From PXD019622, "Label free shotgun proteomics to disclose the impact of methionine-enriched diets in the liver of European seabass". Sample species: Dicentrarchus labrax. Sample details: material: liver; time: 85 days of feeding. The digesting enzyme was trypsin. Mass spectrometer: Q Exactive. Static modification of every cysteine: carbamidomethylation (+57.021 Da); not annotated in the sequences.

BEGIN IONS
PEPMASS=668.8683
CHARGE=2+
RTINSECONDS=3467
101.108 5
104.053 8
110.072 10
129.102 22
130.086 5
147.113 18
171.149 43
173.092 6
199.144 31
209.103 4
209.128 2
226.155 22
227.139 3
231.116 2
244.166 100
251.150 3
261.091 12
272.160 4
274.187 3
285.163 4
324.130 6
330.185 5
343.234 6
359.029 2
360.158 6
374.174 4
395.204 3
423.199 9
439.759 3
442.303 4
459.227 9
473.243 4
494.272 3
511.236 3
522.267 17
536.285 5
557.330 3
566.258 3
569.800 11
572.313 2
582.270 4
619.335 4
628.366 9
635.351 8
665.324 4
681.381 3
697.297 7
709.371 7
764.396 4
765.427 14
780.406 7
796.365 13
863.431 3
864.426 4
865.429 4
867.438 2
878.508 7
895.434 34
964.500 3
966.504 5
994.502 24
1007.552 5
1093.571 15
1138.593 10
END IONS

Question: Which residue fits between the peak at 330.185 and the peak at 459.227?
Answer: The match is glutamate (E): gap 129.042, residue mass 129.043.

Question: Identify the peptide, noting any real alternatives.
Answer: VVMELHADVVPK
Confidence: 99%

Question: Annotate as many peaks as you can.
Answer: 147.113 y1, 244.166 y2, 343.234 y3, 442.303 y4, 557.330 y5, 628.366 y6, 765.427 y7, 878.508 y8, 439.759 y8++, 1007.552 y9, 1138.593 y10, 569.800 y10++, 619.335 y11++, 199.144 b2, 330.185 b3, 459.227 b4, 572.313 b5, 709.371 b6, 780.406 b7, 895.434 b8, 994.502 b9, 1093.571 b10, 129.102 y1-H2O, 130.086 y1-NH3, 226.155 y2-H2O, 227.139 y2-NH3, 171.149 a2, 867.438 a8, 966.504 a9, 209.103 internal HA, 231.116 internal VM, 251.150 internal LH, 261.091 internal ME, 324.130 internal HAD, 360.158 internal VME, 374.174 internal MEL, 423.199 internal HADV, 473.243 internal VMEL, 511.236 internal MELH, 101.108 Imm-K, 104.053 Imm-M, 110.072 Imm-H

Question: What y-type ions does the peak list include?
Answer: y1, y2, y3, y4, y5, y6, y7, y8, y9, y10 and y11.

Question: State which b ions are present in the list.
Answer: b2, b3, b4, b5, b6, b7, b8, b9 and b10.

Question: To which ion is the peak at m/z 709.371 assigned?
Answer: The signal at m/z 709.371 is annotated b6: the first 6 residues (VVMELH), charge 1+.

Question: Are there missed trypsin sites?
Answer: Missed cleavages: none.